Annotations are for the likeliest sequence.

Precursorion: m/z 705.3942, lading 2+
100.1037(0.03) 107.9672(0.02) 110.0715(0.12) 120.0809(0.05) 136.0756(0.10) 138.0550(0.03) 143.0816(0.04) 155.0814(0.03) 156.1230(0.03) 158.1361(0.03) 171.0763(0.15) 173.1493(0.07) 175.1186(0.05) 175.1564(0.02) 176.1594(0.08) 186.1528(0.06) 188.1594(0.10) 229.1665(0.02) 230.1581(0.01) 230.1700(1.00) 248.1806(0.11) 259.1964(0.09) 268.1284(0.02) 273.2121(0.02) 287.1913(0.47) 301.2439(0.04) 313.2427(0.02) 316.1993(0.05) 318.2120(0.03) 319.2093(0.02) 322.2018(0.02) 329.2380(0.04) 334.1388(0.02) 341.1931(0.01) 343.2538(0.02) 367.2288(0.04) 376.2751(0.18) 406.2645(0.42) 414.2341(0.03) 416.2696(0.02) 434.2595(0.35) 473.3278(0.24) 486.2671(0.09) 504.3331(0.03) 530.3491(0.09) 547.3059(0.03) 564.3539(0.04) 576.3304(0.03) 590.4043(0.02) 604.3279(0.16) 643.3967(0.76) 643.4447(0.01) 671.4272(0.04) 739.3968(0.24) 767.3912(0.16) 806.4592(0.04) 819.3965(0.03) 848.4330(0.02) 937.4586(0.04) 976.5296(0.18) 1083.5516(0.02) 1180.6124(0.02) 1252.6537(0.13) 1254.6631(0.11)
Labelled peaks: imm F at 120.08, imm Y at 136.08, int(P[+15.9949]G-CO) at 143.08, int(GP) at 155.08, int(P[+15.9949]G) at 171.08, intact tag at 230.17, a1 at 259.20, int(P[+15.9949]GP) at 268.13, b1 at 287.19, y4++ at 322.20, int(P[+15.9949]GY) at 334.14, y1 at 376.28, a2 at 406.26, b2 at 434.26, y2 at 473.33, y3 at 530.35, b3 at 547.31, a4 at 576.33, b4 at 604.33, y4 at 643.40, a5 at 739.40, b5 at 767.39, y5 at 806.46, b7 at 937.46, y7 at 976.53
Proposed peptide: [+229.1629]-GFP[+15.9949]GYP[+15.9949]GPK[+229.1629], probable
PTMs: a TMT 6/10/11-plex tag on the N-terminus, oxidation on P3, oxidation on P6 and a TMT 6/10/11-plex tag on K9
Elemental formula: C61[13C]8H102N12[15N]2O17
Mass error: -1.3 ppm
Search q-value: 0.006
From protein: Collagen alpha-3(VI) chain (COL6A3, P12111)
Species: Homo sapiens
Precursor neutral mass: 1408.774 Da

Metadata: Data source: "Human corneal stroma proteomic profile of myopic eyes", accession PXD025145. The sample is from Homo sapiens. The sample: run type: fraction series; material: corneal stroma tissue (surgical lenticule); clinical group: myopia; tmt channels: low myopia (3 pools) and high myopia (3 pools); fraction: fraction 11. The protease used was trypsin. Acquisition details: instrument Q Exactive, fragmentation HCD.